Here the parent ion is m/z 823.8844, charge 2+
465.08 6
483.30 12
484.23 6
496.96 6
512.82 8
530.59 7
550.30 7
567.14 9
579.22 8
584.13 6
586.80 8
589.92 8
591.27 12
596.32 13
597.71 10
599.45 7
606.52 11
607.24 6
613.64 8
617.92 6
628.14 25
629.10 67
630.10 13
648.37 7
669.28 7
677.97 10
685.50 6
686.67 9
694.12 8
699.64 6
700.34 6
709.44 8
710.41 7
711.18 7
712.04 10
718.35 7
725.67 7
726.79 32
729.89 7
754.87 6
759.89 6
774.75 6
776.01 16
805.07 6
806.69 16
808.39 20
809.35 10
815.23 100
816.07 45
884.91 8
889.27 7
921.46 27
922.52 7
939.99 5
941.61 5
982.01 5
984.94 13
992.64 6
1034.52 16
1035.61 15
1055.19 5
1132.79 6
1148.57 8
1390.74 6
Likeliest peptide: QQGGEIILC[Carbamidomethyl]DTC[Carbamidomethyl]PR
Assignment confidence: 90%
Formula: C66H111N21O24S2
Error: -0.6 ppm
Intensity explained: 30%
Cleavages seen: 6 of 13
Cleavage: one end was not made by the enzyme
Identified fragments:
  648.37 y5
  808.39 y6
  921.46 y7
  1034.52 y8
  1390.74 y12
  759.89 y13^2
  483.30 b5-NH3
  596.32 b6-NH3
  709.44 b7-NH3
  815.23 precursor-H2O^2
  809.35 y6 M+1
  922.52 y7 M+1

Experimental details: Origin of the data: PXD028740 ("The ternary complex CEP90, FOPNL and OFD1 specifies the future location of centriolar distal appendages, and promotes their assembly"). This sample is of Homo sapiens origin. Experimental condition: strain: HEK293 Flp-In T-REx; material: centrosome-nucleus complexes; extract: streptavidin pull-down (BioID). The sample was digested using trypsin. Spectra were acquired by CID fragmentation; the instrument was Orbitrap Fusion. Low-resolution MS/MS; allow 0.5 m/z on fragment masses.